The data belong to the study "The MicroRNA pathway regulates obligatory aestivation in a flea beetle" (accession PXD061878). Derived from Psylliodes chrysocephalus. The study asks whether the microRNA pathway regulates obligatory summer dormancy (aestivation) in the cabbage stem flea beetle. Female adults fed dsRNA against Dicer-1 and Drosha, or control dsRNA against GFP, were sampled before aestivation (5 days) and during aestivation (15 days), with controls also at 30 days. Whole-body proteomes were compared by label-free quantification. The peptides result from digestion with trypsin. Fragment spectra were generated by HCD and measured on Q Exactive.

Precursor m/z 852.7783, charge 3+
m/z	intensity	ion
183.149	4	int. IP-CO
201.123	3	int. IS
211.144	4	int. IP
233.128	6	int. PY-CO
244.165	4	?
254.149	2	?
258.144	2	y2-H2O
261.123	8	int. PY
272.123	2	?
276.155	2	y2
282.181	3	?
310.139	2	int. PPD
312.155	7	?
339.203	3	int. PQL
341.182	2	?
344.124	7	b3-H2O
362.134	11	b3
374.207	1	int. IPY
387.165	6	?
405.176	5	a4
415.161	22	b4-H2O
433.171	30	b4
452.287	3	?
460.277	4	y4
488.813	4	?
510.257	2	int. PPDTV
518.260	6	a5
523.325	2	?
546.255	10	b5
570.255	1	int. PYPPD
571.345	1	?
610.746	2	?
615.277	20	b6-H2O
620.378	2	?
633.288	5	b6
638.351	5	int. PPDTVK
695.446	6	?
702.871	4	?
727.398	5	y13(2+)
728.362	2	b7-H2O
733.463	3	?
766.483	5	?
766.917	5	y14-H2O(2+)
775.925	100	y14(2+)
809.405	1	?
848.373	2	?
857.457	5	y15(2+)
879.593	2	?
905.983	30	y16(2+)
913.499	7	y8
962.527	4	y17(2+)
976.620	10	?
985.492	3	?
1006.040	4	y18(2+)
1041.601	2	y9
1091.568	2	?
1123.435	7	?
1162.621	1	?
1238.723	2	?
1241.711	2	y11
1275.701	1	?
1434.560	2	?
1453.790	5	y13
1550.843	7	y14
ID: [Gln->pyro-Glu]-QYSAISIPYPPDTVKPQLDALEK
Match probability: 0.99
Modifications: cyclisation to pyroglutamate on the N-terminus
Chemical formula: C118H182N26O37
Calculated mass: 2555.3159 Da
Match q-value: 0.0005
Protein match: ATP synthase subunit d, mitochondrial (PSYICH_LOCUS6147, A0A9P0CL57)
Position in protein: 73-95
Protein's organism: Psylliodes chrysocephalus
Residues whose order the peaks leave open: Q1-S3, P11-D12, T13-V14, P16-D19, A20-L21, E22-K23